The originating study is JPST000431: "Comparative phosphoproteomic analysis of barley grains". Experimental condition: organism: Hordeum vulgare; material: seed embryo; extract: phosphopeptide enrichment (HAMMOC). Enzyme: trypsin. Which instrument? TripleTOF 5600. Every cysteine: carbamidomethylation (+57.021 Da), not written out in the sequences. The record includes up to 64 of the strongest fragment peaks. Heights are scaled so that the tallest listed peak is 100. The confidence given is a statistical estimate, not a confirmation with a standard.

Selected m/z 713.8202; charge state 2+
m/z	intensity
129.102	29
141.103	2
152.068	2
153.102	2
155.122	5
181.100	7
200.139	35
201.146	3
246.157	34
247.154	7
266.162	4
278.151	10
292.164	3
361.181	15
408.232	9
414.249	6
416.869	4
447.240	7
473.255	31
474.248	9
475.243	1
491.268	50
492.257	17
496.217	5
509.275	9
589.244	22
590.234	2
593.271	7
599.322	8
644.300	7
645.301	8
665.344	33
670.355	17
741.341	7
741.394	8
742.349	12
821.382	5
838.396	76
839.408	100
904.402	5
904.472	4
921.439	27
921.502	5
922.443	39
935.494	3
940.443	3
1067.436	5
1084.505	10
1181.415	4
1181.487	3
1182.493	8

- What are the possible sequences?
  [Gln->pyro-Glu]-QPAKT[Phospho]PPPADDAR, almost certain, 99%

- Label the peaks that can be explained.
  {"838.40": "y8", "491.27": "b5-H3PO4", "246.16": "y2", "921.44": "y9-H3PO4", "589.24": "b5", "361.18": "y3", "408.23": "b4", "644.30": "y6", "741.34": "y7", "181.10": "a2", "821.38": "y8-NH3", "292.16": "PPP internal", "1181.49": "b11"}